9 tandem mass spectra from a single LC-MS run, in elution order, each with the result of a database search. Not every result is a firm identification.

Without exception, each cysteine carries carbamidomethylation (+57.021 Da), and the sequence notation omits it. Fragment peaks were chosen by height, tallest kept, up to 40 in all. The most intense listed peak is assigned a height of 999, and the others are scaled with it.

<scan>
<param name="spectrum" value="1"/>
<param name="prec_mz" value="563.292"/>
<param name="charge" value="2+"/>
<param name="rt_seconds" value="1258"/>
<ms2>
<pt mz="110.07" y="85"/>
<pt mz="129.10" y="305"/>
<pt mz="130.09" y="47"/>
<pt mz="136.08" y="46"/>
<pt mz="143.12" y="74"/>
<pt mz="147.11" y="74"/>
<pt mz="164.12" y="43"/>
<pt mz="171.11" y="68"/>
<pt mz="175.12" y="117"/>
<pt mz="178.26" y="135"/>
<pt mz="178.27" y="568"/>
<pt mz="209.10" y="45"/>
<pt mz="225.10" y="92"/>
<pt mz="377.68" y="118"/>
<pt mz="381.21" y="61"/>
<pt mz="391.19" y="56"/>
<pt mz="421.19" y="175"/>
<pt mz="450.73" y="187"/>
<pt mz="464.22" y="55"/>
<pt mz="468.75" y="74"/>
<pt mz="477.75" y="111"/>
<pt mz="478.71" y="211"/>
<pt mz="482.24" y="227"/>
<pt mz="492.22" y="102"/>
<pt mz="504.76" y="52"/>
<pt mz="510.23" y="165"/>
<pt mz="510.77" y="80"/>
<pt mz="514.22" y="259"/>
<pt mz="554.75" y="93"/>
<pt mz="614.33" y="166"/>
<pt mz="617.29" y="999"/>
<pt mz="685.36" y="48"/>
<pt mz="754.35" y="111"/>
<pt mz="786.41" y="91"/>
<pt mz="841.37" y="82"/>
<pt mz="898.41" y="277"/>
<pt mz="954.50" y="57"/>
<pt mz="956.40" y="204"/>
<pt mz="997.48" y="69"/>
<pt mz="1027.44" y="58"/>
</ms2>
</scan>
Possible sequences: none found

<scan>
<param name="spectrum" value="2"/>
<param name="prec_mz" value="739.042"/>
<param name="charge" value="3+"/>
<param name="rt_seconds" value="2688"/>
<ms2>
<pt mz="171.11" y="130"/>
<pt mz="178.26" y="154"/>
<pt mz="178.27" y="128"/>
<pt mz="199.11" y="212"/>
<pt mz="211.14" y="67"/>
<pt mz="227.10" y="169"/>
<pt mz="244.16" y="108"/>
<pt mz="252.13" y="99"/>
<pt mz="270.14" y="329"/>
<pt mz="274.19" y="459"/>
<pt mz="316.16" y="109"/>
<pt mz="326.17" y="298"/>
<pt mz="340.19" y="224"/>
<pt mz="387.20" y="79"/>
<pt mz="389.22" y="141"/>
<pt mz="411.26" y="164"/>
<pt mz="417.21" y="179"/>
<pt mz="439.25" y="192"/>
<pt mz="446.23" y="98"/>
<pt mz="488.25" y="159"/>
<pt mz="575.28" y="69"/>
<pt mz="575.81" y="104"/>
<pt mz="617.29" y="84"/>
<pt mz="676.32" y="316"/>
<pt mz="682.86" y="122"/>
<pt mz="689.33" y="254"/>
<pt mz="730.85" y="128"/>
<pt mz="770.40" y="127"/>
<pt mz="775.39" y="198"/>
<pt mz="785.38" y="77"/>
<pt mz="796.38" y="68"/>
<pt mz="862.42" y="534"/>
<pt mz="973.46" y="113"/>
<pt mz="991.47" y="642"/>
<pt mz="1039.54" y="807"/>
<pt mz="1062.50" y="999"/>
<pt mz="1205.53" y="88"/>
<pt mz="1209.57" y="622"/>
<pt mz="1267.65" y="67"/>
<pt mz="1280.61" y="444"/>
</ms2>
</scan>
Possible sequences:
1. TGISQGHTVYVVHDGFEGLAK - 0.60
Ions assigned:
mz,ion
244.16,a3
973.46,y9
Probably mixed in: TPAFAESVTEGDVR/2 at m/z 739.86, with b2 199.11, b3 270.14, y2 274.19, y3 389.22, b4 417.21, y4 446.23, b5 488.25, y5 575.28, b6 617.29, y6 676.32, y7 775.39, y8 862.42, y9 991.47, y10 1062.50, b12 1205.53, y11 1209.57, y12 1280.61

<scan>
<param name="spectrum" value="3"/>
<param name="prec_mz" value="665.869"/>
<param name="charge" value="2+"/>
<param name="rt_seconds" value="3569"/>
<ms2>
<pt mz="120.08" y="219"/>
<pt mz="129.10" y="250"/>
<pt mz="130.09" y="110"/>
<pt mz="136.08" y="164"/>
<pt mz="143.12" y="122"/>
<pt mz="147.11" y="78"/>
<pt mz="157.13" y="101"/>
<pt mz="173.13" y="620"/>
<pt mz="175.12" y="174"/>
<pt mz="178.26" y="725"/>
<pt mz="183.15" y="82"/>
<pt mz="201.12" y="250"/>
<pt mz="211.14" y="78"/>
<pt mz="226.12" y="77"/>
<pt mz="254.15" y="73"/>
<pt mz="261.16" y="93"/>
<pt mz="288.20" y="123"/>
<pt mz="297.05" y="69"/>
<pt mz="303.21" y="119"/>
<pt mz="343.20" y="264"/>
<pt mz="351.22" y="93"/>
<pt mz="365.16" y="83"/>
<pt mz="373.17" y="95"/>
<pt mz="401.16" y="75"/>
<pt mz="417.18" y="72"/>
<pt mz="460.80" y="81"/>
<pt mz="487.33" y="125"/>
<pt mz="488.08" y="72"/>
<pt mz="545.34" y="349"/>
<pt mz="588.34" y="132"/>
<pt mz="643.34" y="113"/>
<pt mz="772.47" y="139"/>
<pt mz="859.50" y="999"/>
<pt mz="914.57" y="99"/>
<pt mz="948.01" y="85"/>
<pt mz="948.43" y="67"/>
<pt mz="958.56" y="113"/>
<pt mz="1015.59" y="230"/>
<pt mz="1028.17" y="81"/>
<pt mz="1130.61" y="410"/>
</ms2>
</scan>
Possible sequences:
1. SLDGVSNIGSIIR - 0.99
Ions assigned:
mz,ion
173.13,a2
175.12,y1
201.12,b2
288.20,y2
373.17,b4
545.34,y5
772.47,y7
859.50,y8
958.56,y9
1015.59,y10
1130.61,y11

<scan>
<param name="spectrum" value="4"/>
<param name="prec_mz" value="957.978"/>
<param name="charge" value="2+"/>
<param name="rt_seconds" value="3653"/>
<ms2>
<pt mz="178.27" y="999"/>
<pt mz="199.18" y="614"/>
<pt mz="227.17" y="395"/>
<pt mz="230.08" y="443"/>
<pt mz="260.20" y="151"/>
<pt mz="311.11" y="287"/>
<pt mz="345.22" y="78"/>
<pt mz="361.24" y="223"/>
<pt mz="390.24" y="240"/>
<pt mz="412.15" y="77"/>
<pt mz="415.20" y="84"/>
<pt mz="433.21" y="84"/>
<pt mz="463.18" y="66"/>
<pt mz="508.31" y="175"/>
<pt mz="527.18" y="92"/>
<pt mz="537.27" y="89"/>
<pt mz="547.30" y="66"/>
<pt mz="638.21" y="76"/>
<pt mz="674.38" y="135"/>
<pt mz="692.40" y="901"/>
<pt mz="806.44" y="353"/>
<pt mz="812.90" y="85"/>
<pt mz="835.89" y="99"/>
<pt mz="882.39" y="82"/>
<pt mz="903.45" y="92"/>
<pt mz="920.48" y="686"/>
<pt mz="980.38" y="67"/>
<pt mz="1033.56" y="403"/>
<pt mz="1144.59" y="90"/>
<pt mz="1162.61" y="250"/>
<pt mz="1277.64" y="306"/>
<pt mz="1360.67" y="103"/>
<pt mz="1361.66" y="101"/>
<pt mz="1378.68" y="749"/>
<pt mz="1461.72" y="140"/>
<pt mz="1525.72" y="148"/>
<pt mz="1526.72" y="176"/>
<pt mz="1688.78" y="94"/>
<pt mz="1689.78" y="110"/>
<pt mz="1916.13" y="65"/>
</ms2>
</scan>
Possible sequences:
1. ILYM(ox)TDEINNPSFTIK - 0.99
Ions assigned:
mz,ion
199.18,a2
227.17,b2
260.20,y2
311.11,internal YM(ox)
361.24,y3
390.24,b3
412.15,internal YM(ox)T
433.21,internal PSFT
508.31,y4
527.18,internal YM(ox)TD
537.27,b4
674.38,y6-H2O
692.40,y6
806.44,y7
835.89,y14-H2O++
882.39,b7
903.45,y8-NH3
920.48,y8
1033.56,y9
1144.59,y10-H2O
1162.61,y10
1277.64,y11
1360.67,y12-H2O
1361.66,y12-NH3
1378.68,y12
1461.72,y13-CH4SO
1525.72,y13
1526.72,y13 iso1
1688.78,y14
1689.78,y14 iso1

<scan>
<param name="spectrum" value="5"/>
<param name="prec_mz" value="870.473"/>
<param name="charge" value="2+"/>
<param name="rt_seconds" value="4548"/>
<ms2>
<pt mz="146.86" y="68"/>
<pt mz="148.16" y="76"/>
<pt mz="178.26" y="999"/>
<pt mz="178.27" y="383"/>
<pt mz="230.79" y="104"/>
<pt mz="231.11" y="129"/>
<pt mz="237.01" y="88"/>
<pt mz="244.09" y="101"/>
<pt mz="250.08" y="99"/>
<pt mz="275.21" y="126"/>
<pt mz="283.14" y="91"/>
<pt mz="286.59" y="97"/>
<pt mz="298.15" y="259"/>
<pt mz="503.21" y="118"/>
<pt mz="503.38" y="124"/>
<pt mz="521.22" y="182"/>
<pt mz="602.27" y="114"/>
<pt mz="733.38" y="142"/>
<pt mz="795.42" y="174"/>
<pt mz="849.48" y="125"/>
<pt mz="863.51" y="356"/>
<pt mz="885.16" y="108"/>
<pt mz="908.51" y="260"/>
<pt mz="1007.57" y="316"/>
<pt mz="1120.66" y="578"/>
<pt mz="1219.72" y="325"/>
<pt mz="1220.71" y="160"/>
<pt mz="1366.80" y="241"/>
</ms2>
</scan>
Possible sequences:
1. GMGGAFVLVLYDELKK - 0.45
2. GMGGAFVLVLYDEIKK - 0.45
I/L variants: identical fragment masses.
Ions assigned (best match):
mz,ion
275.21,y2
503.21,b6-H2O
521.22,b6
602.27,b7-H2O
733.38,b8
795.42,y6
908.51,y7
1007.57,y8
1120.66,y9
1219.72,y10
1366.80,y11

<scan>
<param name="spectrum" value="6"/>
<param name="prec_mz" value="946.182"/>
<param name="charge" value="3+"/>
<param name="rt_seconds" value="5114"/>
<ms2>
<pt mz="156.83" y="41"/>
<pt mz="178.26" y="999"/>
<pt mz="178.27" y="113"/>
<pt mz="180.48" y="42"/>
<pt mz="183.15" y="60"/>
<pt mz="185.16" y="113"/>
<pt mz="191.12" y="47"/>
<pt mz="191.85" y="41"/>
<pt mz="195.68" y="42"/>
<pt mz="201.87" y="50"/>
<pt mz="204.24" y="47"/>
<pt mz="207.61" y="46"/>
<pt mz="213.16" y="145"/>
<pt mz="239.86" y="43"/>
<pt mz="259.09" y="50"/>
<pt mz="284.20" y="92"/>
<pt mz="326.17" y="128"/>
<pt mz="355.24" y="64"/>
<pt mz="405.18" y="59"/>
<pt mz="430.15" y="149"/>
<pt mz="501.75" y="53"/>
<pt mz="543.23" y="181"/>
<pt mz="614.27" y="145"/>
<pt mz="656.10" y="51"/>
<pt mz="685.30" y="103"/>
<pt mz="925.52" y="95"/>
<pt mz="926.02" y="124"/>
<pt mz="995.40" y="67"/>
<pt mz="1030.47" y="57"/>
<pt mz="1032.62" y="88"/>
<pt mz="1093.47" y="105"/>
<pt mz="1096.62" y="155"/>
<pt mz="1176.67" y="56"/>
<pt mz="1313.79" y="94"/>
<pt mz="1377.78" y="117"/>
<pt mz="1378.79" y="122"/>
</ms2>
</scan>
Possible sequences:
1. IVAFADAAVEPIDFPIAPVHAVSM(ox)VLK - 0.60
Ions assigned:
mz,ion
185.16,a2
213.16,b2
284.20,b3
925.52,y17++
926.02,y17++ iso1
1032.62,y10-CH4SO
1096.62,y10
1313.79,y13-CH4SO
1377.78,y13
1378.79,y13 iso1

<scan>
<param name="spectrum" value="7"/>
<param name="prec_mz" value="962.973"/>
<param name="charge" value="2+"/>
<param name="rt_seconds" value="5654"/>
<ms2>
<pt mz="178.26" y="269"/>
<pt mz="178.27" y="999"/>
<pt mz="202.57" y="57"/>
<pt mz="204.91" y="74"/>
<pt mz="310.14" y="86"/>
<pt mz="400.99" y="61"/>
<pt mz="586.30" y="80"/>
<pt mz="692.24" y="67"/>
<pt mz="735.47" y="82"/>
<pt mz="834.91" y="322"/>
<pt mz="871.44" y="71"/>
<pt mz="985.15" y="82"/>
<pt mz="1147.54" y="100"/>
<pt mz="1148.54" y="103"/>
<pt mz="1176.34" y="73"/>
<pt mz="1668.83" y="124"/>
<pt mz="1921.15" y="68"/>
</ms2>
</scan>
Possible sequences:
1. QQPPDLVEFAVDYFTR - 0.90
Ions assigned:
mz,ion
310.14,internal PPD
586.30,y4
834.91,y14++
871.44,y7
1147.54,y9
1148.54,y9 iso1
1668.83,y14

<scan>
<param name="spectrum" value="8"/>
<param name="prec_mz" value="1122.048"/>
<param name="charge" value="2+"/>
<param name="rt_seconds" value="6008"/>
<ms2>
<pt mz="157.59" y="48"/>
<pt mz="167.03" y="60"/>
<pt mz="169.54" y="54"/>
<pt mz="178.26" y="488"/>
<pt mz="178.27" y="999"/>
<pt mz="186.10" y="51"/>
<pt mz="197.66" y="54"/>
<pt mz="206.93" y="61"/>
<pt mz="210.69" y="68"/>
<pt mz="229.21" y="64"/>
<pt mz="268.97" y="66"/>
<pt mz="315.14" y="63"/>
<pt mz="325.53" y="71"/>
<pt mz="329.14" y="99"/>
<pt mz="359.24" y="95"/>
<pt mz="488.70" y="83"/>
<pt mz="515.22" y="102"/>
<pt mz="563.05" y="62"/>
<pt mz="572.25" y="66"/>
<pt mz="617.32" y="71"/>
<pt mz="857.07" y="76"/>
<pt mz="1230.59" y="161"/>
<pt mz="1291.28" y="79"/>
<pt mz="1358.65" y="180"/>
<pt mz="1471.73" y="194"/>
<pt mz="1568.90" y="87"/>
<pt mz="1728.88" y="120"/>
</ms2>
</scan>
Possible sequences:
1. (ac)-ATNWGSLLQDEQQLEELAR - 0.90
Ions assigned:
mz,ion
329.14,b3
359.24,y3
515.22,b4
572.25,b5
617.32,y5
1230.59,y10
1358.65,y11
1471.73,y12
1728.88,y15

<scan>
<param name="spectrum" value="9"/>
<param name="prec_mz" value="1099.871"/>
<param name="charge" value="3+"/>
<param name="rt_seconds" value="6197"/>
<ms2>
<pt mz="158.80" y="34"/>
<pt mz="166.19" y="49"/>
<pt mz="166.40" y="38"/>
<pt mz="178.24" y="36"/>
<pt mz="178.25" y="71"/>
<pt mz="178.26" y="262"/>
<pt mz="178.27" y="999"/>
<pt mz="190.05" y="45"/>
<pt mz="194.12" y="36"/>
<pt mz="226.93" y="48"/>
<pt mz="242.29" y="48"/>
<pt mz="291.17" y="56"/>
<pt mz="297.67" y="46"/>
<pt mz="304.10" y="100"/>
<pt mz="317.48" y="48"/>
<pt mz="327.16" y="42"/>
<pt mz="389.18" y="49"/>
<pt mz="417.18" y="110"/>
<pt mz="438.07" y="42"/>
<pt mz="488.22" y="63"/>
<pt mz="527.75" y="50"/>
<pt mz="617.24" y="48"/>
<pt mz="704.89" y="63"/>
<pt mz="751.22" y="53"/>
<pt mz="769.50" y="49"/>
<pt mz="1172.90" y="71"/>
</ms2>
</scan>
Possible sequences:
1. (ac)-M(ox)NLASQSGEAGAGQLLFANFNQDITSLAVGSK - 0.60
Ions assigned:
mz,ion
190.05,b1
291.17,y3
304.10,b2
389.18,a3
417.18,b3
488.22,b4

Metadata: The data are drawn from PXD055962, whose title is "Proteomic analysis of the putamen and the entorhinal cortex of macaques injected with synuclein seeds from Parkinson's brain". Conditions of this sample: organism: Papio (baboon). Digestion enzyme: trypsin. The instrument in this experiment was Orbitrap Fusion Lumos; ions were fragmented by HCD.